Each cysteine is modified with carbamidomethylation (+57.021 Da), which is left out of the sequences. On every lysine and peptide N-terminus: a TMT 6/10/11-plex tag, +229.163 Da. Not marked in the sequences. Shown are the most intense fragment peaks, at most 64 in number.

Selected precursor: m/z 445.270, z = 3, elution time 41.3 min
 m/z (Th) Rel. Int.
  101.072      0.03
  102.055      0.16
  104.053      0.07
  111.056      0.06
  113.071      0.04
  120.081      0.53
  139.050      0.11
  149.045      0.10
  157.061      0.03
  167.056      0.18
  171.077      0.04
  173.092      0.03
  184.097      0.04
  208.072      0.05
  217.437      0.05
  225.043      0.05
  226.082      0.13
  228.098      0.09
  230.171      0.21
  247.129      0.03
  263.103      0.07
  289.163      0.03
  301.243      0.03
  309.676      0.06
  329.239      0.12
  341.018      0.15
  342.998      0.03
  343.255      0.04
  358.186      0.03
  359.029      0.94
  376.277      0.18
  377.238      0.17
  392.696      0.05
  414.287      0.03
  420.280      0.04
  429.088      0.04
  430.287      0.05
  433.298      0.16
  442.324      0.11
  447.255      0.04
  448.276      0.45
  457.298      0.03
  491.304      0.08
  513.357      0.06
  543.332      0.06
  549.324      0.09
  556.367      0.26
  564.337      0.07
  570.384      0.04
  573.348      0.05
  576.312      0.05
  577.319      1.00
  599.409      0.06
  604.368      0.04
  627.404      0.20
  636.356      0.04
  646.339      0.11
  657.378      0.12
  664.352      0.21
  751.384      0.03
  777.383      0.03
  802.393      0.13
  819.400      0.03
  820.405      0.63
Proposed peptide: AIENLMGK, probability 0.90
Mods: only the fixed ones | Matched intensity: 13% | Residues the ladder does not order: A1-I2
Fragment annotation: 102.06: immonium E; 104.05: immonium M; 230.17: cleaved tag; 376.28: y1; 414.29: b2; 433.30: y2; 543.33: b3; 564.34: y3; 657.38: b4

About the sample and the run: The sample was obtained from Rattus norvegicus. Conditions of this sample: material: adenohypophysis; multiplexed conditions: negative control and GnRH (gonadorelin) treated. The proteins had been digested by trypsin. Run on Q Exactive HF, fragmented with HCD.